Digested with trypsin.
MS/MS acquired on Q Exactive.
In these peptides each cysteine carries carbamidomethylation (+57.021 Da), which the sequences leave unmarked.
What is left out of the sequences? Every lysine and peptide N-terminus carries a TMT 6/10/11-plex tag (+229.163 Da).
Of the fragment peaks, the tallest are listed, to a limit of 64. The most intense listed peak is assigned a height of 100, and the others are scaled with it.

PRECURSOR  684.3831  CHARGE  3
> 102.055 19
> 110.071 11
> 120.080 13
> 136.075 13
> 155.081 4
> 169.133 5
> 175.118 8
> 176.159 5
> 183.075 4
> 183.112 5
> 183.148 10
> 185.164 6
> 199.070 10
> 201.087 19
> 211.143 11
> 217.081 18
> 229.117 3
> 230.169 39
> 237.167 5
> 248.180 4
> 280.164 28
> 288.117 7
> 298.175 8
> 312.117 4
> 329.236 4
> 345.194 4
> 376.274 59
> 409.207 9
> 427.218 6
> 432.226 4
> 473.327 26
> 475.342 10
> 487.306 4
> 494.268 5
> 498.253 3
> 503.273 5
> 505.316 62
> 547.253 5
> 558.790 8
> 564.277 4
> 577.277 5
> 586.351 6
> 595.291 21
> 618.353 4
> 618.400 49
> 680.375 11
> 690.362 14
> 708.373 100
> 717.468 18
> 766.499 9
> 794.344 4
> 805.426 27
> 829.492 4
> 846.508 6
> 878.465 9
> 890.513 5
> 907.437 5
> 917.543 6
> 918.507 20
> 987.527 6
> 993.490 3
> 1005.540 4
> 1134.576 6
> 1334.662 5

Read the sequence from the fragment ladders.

Taking the precursor at m/z 684.3831 with its charge of 3+, we get a neutral mass of 2050.127 Da.

y ladder from the C-terminus, baseline water + proton = 19.018:
y1 376.274: +357.256 = K(+229.16)
y2 505.316: +129.042 = E
y3 618.400: +113.084 = L/I
y4 717.468: +99.068 = V
y5 846.508: +129.040 = E
y6 917.543: +71.035 = A
Subtracting the last y ion from MH+: 1133.59 = residues not identified by this step

b ions, from the N-terminus, starting at a proton (1.007):
b1 345.194: +344.187 = D with the terminal +229.16
b3 595.291: +250.097 = tentatively S + Y, order unknown
b4 708.373: +113.082 = L/I
b5 805.426: +97.053 = P
b6 918.507: +113.081 = L/I
b7 1005.540: +87.033 = S
b8 1134.576: +129.036 = E
b10 1334.662: +200.086 = tentatively A + E, order unknown

Result: D<gap 250.097>LPLSEAEVLEK, incomplete where a mass is shown. L is written for L/I.

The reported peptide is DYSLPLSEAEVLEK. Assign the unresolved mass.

YS accounts for the 250.097 gap (calc. 250.095).
Total: 2050.124 Da calculated, 2050.127 Da from the precursor.

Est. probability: 99%
Assigned peaks: 708.373 -> b4; 505.316 -> y2; 376.274 -> y1; 618.400 -> y3; 230.169 -> tag ion; 280.164 -> internal SLP-H2O; 805.426 -> b5; 595.291 -> b3; 918.507 -> b6; 102.055 -> imm(E); 201.087 -> internal EA; 217.081 -> internal SE; 717.468 -> y4; 690.362 -> b4-H2O; 136.075 -> imm(Y); 211.143 -> internal LP; 680.375 -> a4; 199.070 -> internal SE-H2O; 183.148 -> internal LP-CO; 298.175 -> internal SLP; 288.117 -> internal SEA; 427.218 -> internal PLSE; 846.508 -> y5; 1134.576 -> b8; 917.543 -> y6; 987.527 -> b7-H2O; 577.277 -> b3-H2O; 1334.662 -> b10; 890.513 -> a6; 345.194 -> b1; 487.306 -> y2-H2O; 1005.540 -> b7; 183.075 -> internal EA-H2O; 229.117 -> internal EV; 498.253 -> internal PLSEA